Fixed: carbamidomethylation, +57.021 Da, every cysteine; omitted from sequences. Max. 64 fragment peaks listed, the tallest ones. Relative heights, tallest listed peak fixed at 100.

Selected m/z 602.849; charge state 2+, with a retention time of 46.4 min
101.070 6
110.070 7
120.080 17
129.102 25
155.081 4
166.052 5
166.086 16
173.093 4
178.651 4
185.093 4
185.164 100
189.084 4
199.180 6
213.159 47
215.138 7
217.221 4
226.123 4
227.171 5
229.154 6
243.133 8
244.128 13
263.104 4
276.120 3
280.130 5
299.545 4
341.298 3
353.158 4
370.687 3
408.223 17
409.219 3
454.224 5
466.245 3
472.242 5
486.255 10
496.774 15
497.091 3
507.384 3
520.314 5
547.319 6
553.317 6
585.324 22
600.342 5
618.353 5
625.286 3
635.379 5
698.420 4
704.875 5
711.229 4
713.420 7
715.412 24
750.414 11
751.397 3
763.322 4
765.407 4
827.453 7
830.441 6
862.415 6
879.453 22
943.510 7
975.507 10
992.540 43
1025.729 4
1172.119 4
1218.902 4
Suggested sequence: VILEDKVKNF
Assignment confidence: very strong
Calculated mass: 1203.6863 Da | Backbone bonds with an ion: 8 of 9 | Protein: Thyroglobulin (TG, P01266) | Residues: 1955-1964 | Neutral mass: 1203.683 Da
Assignments: 185.164 is a2; 213.159 is b2; 992.540 is y8; 879.453 is y7; 120.080 is imm(F); 408.223 is y3; 166.086 is y1; 496.774 is y8(2+); 244.128 is DK internal; 750.414 is y6; 975.507 is y8-17; 486.255 is LEDK internal; 243.133 is LE internal; 215.138 is LE-28 internal; 553.317 is y9(2+); 520.314 is b9(2+); 635.379 is y5; 280.130 is y2; 618.353 is y5-17; 472.242 is EDKV internal; 263.104 is y2-17

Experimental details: Origin (species): Homo sapiens. MS/MS fragmentation: HCD.